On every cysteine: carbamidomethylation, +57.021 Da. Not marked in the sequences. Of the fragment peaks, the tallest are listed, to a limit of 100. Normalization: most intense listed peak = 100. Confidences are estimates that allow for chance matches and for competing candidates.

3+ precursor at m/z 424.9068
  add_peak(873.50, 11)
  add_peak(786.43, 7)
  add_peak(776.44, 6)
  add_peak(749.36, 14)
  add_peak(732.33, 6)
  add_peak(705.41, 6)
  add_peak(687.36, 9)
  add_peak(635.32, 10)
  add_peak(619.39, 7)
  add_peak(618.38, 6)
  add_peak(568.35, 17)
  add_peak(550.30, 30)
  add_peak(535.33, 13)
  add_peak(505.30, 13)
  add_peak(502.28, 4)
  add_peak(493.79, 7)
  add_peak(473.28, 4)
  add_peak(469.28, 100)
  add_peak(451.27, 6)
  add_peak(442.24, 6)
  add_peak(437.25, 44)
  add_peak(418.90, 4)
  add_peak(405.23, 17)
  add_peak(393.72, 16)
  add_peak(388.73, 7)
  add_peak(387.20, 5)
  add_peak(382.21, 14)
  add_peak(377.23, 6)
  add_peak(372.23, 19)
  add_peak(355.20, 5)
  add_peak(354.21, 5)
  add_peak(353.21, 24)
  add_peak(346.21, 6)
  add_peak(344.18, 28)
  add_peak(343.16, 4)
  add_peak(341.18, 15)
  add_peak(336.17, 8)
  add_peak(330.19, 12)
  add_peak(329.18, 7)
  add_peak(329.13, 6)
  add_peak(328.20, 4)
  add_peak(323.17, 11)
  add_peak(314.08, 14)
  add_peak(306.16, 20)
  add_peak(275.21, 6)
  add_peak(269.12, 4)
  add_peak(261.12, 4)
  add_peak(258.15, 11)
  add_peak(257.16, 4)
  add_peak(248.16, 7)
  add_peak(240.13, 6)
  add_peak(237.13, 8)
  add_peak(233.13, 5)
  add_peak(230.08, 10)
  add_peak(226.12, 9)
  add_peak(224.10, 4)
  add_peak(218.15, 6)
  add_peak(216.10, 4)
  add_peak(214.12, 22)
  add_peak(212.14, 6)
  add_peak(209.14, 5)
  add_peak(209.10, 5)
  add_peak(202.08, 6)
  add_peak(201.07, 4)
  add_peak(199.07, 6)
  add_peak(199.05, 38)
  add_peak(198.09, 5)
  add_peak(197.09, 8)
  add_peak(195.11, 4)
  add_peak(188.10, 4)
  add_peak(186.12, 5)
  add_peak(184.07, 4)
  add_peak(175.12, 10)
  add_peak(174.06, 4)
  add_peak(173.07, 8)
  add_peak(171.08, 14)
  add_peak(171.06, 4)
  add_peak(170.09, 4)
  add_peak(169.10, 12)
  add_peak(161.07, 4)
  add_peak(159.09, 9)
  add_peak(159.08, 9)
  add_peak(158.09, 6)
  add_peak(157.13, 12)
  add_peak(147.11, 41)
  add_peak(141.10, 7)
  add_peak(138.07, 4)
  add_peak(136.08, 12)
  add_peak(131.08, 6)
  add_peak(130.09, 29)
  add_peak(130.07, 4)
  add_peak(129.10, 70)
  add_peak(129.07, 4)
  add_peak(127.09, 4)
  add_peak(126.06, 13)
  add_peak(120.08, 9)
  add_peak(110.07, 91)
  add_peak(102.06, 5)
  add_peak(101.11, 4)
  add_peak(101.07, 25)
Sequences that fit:
1) QSALPAHVPPQK 99%
Modifications: none
Theoretical neutral mass: 1271.6986 Da
Error: -0.0 ppm
Share of listed intensity explained: 65%
Cleavages seen: 9 of 11
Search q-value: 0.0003
Protein match: Prosaposin (Psap, Q61207)
Taxon: Mus musculus
Order not fixed by the main ion series: Q1-S2, P10-Q11
Fragment matches:
  101.07 a1
  101.11 Imm-K
  110.07 Imm-H
  129.10 y1-H2O
  130.09 y1-NH3
  131.08 internal-SA-CO
  141.10 internal-PA-CO
  147.11 y1
  159.08 internal-SA
  169.10 internal-PA
  188.10 a2
  195.11 internal-PP
  198.09 b2-H2O
  199.07 b2-NH3
  209.10 internal-AH
  209.14 internal-HV-CO
  216.10 b2
  226.12 internal-PQ
  237.13 internal-HV
  257.16 y2-H2O
  258.15 y2-NH3
  269.12 b3-H2O
  306.16 internal-PAH
  323.17 internal-PPQ
  344.18 b7-H2O(2+)
  353.21 y6(2+)
  354.21 y3-H2O
  355.20 y3-NH3
  372.23 y3
  382.21 b4-H2O
  388.73 y7(2+)
  393.72 b8-H2O(2+)
  405.23 internal-PAHV
  418.90 prec-H2O(3+)
  437.25 y8(2+)
  442.24 b9-H2O(2+)
  451.27 y4-H2O
  469.28 y4
  493.79 y9(2+)
  502.28 internal-PAHVP
  550.30 b6-H2O
  568.35 y5
  687.36 b7-H2O
  705.41 y6
  776.44 y7
  786.43 b8-H2O
  873.50 y8

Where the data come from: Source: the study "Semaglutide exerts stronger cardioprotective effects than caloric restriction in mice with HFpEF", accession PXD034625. Sample source (organism): Mus musculus. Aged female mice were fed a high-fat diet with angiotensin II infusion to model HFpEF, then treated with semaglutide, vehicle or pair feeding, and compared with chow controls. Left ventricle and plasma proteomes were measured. Recorded for this sample: material: blood plasma. The digest was prepared with trypsin. Fragmentation type: HCD.